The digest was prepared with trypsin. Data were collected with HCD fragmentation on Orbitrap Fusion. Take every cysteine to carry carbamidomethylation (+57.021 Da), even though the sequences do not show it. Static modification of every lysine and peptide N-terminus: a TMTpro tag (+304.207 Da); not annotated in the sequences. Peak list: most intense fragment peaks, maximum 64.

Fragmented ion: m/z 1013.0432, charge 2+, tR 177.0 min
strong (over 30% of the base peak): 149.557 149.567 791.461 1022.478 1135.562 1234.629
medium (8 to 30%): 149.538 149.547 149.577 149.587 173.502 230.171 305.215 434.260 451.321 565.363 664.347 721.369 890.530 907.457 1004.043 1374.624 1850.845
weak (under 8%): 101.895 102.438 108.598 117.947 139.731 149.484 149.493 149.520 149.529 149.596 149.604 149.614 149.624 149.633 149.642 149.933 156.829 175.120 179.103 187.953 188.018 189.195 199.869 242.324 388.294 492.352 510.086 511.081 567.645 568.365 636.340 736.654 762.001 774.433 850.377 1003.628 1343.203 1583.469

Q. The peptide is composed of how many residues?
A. It contains 12 residues.

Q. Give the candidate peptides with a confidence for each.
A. ETEGWDIVPENK, 99%

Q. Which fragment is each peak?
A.
791.461  y4
1022.478  b6
1135.562  b7
1234.629  b8
451.321  y1
434.260  b1
565.363  y2
664.347  b3
305.215  cleaved tag
890.530  y5
721.369  b4
907.457  b5
1004.043  parent-H2O²⁺
774.433  y4-NH3
1003.628  y6

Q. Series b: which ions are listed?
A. b1, b3, b4, b5, b6, b7 and b8.

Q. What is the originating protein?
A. Aspartyl aminopeptidase (Dnpep, Q9Z2W0), residues 50 to 61 (not unique: other genes encoding it, 1).